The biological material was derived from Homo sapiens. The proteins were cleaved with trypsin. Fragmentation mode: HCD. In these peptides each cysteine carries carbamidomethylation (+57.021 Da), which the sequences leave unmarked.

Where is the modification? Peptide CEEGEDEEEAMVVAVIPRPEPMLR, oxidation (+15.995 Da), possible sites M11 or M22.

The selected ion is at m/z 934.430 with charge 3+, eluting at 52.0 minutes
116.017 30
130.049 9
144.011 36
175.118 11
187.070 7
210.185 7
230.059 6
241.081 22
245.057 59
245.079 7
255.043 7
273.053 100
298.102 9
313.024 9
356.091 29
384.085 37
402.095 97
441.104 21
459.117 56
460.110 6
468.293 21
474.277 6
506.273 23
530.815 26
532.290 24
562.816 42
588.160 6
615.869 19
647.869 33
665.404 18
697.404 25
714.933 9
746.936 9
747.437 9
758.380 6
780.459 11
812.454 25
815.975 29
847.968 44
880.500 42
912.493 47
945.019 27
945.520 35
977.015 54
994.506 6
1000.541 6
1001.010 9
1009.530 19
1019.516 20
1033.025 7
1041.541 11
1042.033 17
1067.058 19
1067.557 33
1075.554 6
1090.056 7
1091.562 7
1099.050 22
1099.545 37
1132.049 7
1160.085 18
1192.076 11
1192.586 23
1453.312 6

The modification resides on M22; written in full, CEEGEDEEEAMVVAVIPRPEPM(+15.99)LR. When tested against y9²⁺ at 562.816, y11²⁺ at 647.869 and y12²⁺ at 697.404, the placement at M22 holds and the placement at M11 does not.

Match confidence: firm
Assigned peaks: y1 (175.118) | y4-CH4SO (468.293) | y8²⁺ (506.273) | y9-CH4SO²⁺ (530.815) | y4 (532.290) | y9²⁺ (562.816) | y11-CH4SO²⁺ (615.869) | y11²⁺ (647.869) | y12-CH4SO²⁺ (665.404) | y12²⁺ (697.404) | y13-CH4SO²⁺ (714.933) | y13²⁺ (746.936) | y13²⁺ isotope (747.437) | y6 (758.380) | y14-CH4SO²⁺ (780.459) | y14²⁺ (812.454) | y15-CH4SO²⁺ (815.975) | y15²⁺ (847.968) | y16-CH4SO²⁺ (880.500) | y16²⁺ (912.493) | y17-CH4SO²⁺ (945.019) | y17-CH4SO²⁺ isotope (945.520) | y17²⁺ (977.015) | y8-NH3 (994.506) | y18-NH3²⁺ (1033.025) | y18²⁺ (1041.541) | y19-H2O²⁺ (1090.056) | y19²⁺ (1099.050) | y19²⁺ isotope (1099.545) | y21-CH4SO²⁺ (1160.085) | y21²⁺ (1192.076) | y21²⁺ isotope (1192.586)